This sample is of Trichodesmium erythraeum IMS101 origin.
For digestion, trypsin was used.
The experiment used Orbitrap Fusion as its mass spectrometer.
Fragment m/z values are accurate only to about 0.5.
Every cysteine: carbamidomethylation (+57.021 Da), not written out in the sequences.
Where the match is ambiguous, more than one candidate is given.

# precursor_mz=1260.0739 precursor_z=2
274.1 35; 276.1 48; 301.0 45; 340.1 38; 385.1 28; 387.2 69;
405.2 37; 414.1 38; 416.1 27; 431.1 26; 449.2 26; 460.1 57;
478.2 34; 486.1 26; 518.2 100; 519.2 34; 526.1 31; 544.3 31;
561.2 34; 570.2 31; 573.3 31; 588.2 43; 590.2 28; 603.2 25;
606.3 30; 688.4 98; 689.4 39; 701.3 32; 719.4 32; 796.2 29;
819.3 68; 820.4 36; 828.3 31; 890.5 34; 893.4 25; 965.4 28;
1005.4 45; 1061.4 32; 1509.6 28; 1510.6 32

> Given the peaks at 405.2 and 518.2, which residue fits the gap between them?
The two peaks differ by 113.0; this matches leucine or isoleucine (L/I), residue mass 113.1.

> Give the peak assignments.
y2	276.1
y3	405.2
y4	518.2
y6	688.4
y7	819.3
y8	890.5
y9	1005.4
y13	1509.6
b5	478.2
b6	606.3
b7	719.4
b5-H2O	460.1
b6-H2O	588.2
b7-H2O	701.3
y4 13C	519.2
y6 13C	689.4
y7 13C	820.4
y13 13C	1510.6

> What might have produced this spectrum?
FGTGDQIGYADNFQDAMGILEEK (prob. 99%)

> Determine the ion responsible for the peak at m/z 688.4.
Ion: y6. m/z: 688.4. Corresponds to the last 6 residues (GILEEK), charge 1+.

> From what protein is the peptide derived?
Flavodoxin (fld, O52659), residues 88 to 110.